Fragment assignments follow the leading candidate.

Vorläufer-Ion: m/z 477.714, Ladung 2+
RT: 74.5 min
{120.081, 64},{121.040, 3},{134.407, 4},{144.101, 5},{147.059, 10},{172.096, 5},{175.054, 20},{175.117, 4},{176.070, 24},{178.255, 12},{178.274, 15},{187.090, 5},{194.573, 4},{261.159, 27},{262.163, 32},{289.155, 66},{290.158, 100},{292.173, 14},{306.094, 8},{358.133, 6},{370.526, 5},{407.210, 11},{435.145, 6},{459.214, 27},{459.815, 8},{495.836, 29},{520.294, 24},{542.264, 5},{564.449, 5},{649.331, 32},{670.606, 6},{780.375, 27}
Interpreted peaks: 147.059 = a1; 175.054 = b1; 175.117 = y1; 306.094 = b2; 407.210 = y3; 435.145 = b3; 520.294 = y4; 649.331 = y5; 780.375 = y6
Plausible peptides:
- (carb)-MMEIMTR: probable, 90%
Modifications: carbamylation on the N-terminus
Matched intensity: 23%
Bond coverage: 5 of 6
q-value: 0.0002
Measured neutral mass: 953.413 Da

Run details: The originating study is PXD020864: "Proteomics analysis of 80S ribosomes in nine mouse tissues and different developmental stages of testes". The sample is from Mus musculus. Proteins were cut into peptides with trypsin. For these measurements the instrument was Orbitrap Fusion Lumos and fragmentation was done by HCD.